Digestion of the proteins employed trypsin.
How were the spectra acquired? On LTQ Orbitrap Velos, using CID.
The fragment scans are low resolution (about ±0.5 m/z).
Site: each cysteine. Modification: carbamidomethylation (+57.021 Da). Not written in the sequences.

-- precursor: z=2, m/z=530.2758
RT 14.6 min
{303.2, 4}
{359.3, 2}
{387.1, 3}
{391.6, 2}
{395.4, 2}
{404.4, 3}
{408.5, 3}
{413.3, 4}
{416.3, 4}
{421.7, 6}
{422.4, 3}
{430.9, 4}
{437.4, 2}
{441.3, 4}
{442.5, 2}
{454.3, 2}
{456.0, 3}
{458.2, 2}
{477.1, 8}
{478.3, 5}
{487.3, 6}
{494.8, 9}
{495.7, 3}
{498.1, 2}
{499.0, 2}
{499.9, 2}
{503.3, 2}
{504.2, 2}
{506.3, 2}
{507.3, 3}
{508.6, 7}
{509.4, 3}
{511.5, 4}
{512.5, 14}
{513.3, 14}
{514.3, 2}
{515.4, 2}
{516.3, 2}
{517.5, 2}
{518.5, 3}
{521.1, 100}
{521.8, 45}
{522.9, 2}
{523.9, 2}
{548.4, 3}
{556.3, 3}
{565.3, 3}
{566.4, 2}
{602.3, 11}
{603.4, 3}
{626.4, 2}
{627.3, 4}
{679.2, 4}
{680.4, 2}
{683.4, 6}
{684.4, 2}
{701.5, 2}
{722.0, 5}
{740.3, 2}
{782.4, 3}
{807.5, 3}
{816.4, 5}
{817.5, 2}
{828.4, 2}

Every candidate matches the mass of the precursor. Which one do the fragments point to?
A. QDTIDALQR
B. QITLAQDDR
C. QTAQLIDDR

It's A: QDTIDALQR. b and y ions matched to peaks: 7 for A, 2 for B and 1 for C.

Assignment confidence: almost certain
Fragment assignments:
| m/z | ion |
|---|---|
| 303.2 | y2 +QR |
| 416.3 | y3 +L |
| 487.3 | y4 +A |
| 602.3 | y5 +D |
| 816.4 | y7 +TI |
| 458.2 | b4 |
| 556.3 | b5-NH3 |
| 627.3 | b6-NH3 |
| 740.3 | b7-NH3 |
| 521.1 | prec-H2O²⁺ |
| 603.4 | y5 isotope |
| 817.5 | y7 isotope |